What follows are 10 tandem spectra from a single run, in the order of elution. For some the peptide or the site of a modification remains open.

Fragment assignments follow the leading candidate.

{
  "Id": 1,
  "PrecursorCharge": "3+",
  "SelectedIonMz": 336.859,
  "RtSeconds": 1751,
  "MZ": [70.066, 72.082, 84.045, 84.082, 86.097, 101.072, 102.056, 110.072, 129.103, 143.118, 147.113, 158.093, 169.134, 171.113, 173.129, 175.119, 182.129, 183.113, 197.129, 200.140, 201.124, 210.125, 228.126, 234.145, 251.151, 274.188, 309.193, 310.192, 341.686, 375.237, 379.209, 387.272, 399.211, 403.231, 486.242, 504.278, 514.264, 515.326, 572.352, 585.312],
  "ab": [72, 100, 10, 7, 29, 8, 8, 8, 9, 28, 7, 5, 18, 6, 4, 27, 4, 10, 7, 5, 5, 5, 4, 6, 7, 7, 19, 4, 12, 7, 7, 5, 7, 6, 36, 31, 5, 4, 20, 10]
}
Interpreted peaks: 175.119 -> y1 | 399.211 -> y3 | 486.242 -> y4 | 585.312 -> y5 | 341.686 -> y6^2+ | 228.126 -> y6^3+ | 158.093 -> y1-NH3 | 210.125 -> b2-H2O | 309.193 -> b3-H2O | 101.072 -> a1 | 200.140 -> a2 | 169.134 -> internal VP-CO | 197.129 -> internal VP | 70.066 -> imm. P | 72.082 -> imm. V | 84.045 -> imm. Q-NH3 | 110.072 -> imm. H
Putative peptide: QVVPVSSHR
Reliability: almost certain
Cleavages seen: 5 of 8; From protein: Nuclear pore membrane glycoprotein 210 (Nup210, Q9QY81); Taxon: Mus musculus; Order not shown by the fragments: Q1-V3, S7-H8

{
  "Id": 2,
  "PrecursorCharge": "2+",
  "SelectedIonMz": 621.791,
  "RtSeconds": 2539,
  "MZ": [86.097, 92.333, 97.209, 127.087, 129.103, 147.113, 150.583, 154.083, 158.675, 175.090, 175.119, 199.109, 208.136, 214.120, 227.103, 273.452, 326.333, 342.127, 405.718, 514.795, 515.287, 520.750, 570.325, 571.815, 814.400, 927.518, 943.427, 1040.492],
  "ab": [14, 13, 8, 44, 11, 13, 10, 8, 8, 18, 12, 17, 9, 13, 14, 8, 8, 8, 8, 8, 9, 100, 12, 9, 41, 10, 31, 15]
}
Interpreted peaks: 147.113 -> y1 | 570.325 -> y6 | 814.400 -> y8 | 1040.492 -> y10 | 520.750 -> y10^2+ | 129.103 -> y1-H2O | 175.090 -> a2 | 199.109 -> internal PT | 227.103 -> internal PE
Putative peptide: AMPEDEPTGPAK
Reliability: highly likely
Cleavages seen: 4 of 11; From protein: Probable ATP-dependent RNA helicase DDX27 (Ddx27, Q921N6); Taxon: Mus musculus; Order not shown by the fragments: A1-M2, P3-E4, D5-E6, P7-A11

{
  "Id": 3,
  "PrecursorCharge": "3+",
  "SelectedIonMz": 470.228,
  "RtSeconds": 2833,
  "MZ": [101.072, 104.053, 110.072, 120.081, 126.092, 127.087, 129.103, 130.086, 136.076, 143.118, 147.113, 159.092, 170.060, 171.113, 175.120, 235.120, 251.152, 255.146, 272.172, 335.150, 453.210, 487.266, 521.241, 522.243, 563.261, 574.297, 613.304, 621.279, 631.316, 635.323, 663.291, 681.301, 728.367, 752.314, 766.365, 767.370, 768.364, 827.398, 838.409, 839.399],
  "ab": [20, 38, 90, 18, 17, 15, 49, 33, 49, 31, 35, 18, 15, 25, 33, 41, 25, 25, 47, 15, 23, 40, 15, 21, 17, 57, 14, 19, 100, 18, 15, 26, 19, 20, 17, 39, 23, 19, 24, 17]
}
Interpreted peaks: 175.120 -> y1 | 272.172 -> y2 | 487.266 -> y4 | 574.297 -> y5 | 631.316 -> y6 | 728.367 -> y7 | 681.301 -> b6 | 255.146 -> y2-NH3 | 613.304 -> y6-H2O | 663.291 -> b6-H2O | 235.120 -> internal PH | 251.152 -> internal HL | 453.210 -> internal HLDS | 101.072 -> imm. Q | 104.053 -> imm. M | 110.072 -> imm. H
Putative peptide: MPHLDSPGSSQPR
Reliability: almost certain
Cleavages seen: 6 of 12; From protein: Nesprin-2 (Syne2, Q6ZWQ0); Taxon: Mus musculus; Order not shown by the fragments: M1-S6, S10-Q11

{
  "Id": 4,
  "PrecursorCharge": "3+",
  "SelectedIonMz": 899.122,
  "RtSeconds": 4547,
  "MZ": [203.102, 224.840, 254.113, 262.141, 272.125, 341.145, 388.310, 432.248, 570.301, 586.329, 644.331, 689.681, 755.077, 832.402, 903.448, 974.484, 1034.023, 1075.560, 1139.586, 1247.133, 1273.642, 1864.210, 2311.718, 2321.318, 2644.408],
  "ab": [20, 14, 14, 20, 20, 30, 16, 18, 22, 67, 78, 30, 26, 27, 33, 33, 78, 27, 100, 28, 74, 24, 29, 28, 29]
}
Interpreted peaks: 262.141 -> y2 | 432.248 -> y4 | 644.331 -> y6 | 832.402 -> y8 | 903.448 -> y9 | 974.484 -> y10 | 1273.642 -> y13 | 1034.023 -> y20^2+ | 1247.133 -> y24^2+ | 203.102 -> b2 | 272.125 -> b3-H2O | 341.145 -> internal PQD
Putative peptide: TTSEPLPQDPDKLPTTAASTPDAVDK
Reliability: highly likely
Cleavages seen: 9 of 25; From protein: Amyloid-beta precursor protein (App, P12023); Taxon: Mus musculus; Order not shown by the fragments: S3-L6, P7-L13, P14-T16, S19-T20, P21-D22, A23-V24, D25-K26

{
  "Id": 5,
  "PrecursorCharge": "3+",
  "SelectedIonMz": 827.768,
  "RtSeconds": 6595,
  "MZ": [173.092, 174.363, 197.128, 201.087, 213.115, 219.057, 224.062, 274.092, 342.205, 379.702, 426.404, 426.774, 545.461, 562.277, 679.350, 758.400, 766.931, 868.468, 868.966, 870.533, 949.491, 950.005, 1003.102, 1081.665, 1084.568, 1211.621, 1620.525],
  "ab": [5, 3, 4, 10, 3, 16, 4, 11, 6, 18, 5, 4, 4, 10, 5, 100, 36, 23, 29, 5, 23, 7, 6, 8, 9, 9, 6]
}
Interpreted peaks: 562.277 -> y4 | 758.400 -> y6 | 379.702 -> y6^2+ | 679.350 -> y13^2+ | 1084.568 -> y21^2+ | 201.087 -> b2 | 173.092 -> a2 | 197.128 -> internal PV
Putative peptide: AELPPPYTAIASPGTSGIPVINC(cam)R
Reliability: highly likely
Cleavages seen: 5 of 23; From protein: Type 2 phosphatidylinositol 4,5-bisphosphate 4-phosphatase (Pip4p2, Q9CZX7); Taxon: Mus musculus; Order not shown by the fragments: A1-E2, P4-A11, S12-I18, P19-V20, I21-R24

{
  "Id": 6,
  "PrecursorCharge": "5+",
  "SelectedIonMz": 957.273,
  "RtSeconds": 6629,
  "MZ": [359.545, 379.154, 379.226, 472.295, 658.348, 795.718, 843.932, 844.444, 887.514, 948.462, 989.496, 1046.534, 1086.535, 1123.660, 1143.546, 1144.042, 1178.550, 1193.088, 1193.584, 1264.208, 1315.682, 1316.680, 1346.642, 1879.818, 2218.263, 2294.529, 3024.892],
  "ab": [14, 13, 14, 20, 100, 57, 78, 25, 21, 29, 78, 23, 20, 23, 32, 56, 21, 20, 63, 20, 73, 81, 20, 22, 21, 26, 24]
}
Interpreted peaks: 1315.682 -> y10 | 658.348 -> y10^2+ | 843.932 -> y14^2+ | 989.496 -> y16^2+ | 948.462 -> b8 | 1086.535 -> b19^2+ | 1143.546 -> b20^2+ | 1193.088 -> b21^2+ | 795.718 -> b21^3+ | 1346.642 -> b23^2+ | 1144.042 -> b20^2+ isotope | 1316.680 -> y10 isotope
Putative peptide: TFTSQHFVQTPNKPDVTNENVFC(cam)IYQSAVNPPHYELIYQR
Reliability: about even

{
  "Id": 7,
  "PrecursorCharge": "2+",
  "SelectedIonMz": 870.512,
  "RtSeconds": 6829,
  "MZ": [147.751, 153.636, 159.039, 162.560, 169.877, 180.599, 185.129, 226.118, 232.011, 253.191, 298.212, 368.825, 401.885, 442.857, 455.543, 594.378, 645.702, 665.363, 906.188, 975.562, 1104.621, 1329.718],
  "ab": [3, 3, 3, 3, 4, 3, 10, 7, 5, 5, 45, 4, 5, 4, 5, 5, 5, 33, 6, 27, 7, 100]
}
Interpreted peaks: 975.562 -> y9 | 1329.718 -> y12 | 665.363 -> y12^2+ | 185.129 -> b2 | 298.212 -> b3 | 226.118 -> internal PQ
Putative peptide: LAIIPQEPVLFSGTVR
Reliability: highly likely
Cleavages seen: 4 of 15; From protein: ATP-binding cassette sub-family C member 5 (Abcc5, Q9R1X5); Taxon: Mus musculus; Order not shown by the fragments: L1-A2, P5-E7, P8-R16

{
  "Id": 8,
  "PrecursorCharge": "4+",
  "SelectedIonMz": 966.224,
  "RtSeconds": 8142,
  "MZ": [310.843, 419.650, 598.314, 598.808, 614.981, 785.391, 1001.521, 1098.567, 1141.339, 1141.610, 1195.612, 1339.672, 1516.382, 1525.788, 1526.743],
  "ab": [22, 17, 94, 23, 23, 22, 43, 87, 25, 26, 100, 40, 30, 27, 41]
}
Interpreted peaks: 1001.521 -> y8 | 1098.567 -> y9 | 1195.612 -> y10 | 598.314 -> y10^2+ | 1339.672 -> y12 | 1141.610 -> b11
Putative peptide: ALFNLVGEPSLYC(cam)TSNDGEIGVWSGPPPQC(cam)IELNK
Reliability: about even

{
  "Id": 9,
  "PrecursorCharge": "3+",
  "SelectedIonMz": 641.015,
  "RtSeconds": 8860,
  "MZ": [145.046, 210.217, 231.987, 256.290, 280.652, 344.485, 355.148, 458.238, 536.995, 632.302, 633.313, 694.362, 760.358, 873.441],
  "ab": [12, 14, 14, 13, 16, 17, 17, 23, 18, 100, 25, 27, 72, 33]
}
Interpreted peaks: 458.238 -> y4 | 632.302 -> y6 | 760.358 -> y7 | 873.441 -> y8 | 694.362 -> b6
Putative peptide: QTFFAVIGALLQSSGPER
Reliability: highly likely
Cleavages seen: 5 of 17; From protein: Large ribosomal subunit protein mL44 (Mrpl44, Q9CY73); Taxon: Mus musculus; Order not shown by the fragments: Q1-V6, I7-L10, G15-R18

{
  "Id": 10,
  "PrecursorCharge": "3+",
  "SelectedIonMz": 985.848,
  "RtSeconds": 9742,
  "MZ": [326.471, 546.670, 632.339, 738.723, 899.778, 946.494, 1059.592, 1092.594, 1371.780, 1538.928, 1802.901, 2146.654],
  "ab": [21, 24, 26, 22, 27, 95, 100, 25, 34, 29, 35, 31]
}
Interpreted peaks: 632.339 -> y5 | 946.494 -> y8 | 1059.592 -> y9 | 1371.780 -> y12
Putative peptide: LLEDPMETQTQQVAAQLLSNLEQSLR
Reliability: about even

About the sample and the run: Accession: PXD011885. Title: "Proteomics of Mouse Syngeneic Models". The sample was sourced from Mus musculus. Ten commonly used mouse syngeneic tumor models were characterised by proteomics, alongside genomics and transcriptomics, to compare them with human tumors for immuno-oncology model selection. Cells grown in vitro and tumors grown in immunocompetent strain-matched mice were split into membrane-enriched and soluble fractions. These runs are membrane fractions, one per model. Lysis in 100 mM sodium carbonate; 20,000 g pellet as membrane fraction solubilised in RIPA; FASP digestion with trypsin/LysC; nano-LC C18 EASY-Spray column on Q Exactive, label-free (LFQ). Experimental condition: strain: RENCA; tumor type: renal cancer; extract: membrane-enriched fraction. Digestion protease: trypsin. Acquisition: HCD on Q Exactive.